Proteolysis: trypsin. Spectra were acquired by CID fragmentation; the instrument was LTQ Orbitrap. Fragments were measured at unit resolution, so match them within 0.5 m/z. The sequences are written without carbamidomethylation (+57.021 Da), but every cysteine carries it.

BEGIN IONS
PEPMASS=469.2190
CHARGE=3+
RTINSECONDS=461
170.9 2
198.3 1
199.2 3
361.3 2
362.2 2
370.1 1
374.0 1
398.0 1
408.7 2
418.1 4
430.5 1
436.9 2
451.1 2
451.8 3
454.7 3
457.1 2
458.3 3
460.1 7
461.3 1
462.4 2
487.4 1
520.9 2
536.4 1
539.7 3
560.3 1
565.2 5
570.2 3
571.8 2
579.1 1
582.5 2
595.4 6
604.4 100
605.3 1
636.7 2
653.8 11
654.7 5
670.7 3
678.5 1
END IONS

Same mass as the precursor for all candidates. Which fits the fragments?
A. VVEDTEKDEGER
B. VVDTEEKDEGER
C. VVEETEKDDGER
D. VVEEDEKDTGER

D - VVEEDEKDTGER. b and y ions that find a matching peak: 7 for A, 6 for B, 6 for C and 9 for D.

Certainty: very high, 99%
Peak labels: {"199.2": "b2", "361.3": "y3", "539.7": "y9++", "595.4": "y10-H2O++", "604.4": "y10++", "653.8": "y11++"}